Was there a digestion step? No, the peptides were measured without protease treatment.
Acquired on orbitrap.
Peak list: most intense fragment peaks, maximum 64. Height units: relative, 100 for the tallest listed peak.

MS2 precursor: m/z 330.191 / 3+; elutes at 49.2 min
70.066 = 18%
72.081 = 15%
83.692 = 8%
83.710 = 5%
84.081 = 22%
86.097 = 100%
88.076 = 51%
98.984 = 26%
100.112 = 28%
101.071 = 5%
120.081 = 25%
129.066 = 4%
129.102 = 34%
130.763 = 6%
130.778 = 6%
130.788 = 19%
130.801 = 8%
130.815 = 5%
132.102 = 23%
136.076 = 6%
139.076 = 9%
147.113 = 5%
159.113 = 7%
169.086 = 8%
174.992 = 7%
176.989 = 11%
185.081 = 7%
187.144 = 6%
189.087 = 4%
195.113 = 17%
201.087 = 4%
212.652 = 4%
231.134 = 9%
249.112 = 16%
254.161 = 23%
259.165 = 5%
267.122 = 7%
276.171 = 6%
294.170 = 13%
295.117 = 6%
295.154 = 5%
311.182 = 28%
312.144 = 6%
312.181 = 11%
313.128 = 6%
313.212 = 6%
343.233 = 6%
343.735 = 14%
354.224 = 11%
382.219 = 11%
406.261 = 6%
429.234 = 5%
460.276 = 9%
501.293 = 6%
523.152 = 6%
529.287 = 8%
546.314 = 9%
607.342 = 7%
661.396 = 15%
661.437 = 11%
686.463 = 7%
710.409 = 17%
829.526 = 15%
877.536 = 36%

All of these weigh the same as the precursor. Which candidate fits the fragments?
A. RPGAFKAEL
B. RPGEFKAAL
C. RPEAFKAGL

A.

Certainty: confident
Ion assignments: 70.066 P immonium; 84.081 K-NH3 immonium; 86.097 L/I immonium; 120.081 F immonium; 132.102 y1+; 254.161 b2+; 311.182 b3+; 354.224 a4+; 382.219 b4+; 429.234 b8++; 460.276 y4+; 501.293 a5+; 529.287 b5+; 607.342 y5+; 710.409 b7-H2O+